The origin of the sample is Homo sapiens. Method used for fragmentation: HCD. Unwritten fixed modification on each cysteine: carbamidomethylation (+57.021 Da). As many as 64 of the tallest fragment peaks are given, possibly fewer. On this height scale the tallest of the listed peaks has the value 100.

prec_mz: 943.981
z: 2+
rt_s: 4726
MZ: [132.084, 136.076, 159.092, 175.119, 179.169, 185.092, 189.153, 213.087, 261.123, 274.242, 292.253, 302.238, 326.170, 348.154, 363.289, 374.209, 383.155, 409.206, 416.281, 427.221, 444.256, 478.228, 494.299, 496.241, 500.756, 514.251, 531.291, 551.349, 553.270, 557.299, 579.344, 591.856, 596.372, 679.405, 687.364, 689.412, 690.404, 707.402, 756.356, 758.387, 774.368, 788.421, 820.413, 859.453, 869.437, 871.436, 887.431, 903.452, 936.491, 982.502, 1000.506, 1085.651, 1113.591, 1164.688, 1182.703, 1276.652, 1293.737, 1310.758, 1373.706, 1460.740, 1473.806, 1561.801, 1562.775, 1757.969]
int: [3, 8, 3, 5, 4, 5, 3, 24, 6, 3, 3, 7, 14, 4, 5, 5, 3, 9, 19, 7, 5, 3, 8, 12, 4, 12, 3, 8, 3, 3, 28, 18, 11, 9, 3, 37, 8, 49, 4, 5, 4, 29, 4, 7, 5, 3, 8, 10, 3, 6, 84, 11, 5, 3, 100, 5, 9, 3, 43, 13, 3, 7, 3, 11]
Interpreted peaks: 175.119 [y_1 +R], 444.256 [y_4 +PTA], 531.291 [y_5 +S], 788.421 [y_8 +GSL], 903.452 [y_9 +N(deam)], 1000.506 [y_10 +P], 500.756 [y_10^2+], 1113.591 [y_11 +L], 557.299 [y_11^2+], 1276.652 [y_12 +Y], 1373.706 [y_13 +P], 1460.740 [y_14 +S], 213.087 [b_2 +PD], 326.170 [b_3 +L], 427.221 [b_4 +T], 514.251 [b_5 +S], 774.368 [b_7 +PY], 982.502 [y_10-H2O], 409.206 [b_4-H2O], 496.241 [b_5-H2O], 756.356 [b_7-H2O], 869.437 [b_8-H2O], 185.092 [a_2], 261.123 [PY internal], 348.154 [SPY internal], 374.209 [PYL internal], 136.076 [imm. Y]
Call: PDLTSPYLPN(deam)GSLSPTAR, probability 0.99
Cleavages seen: 12 of 17; From protein: Transcription factor 7-like 2 (TCF7L2, Q9NQB0)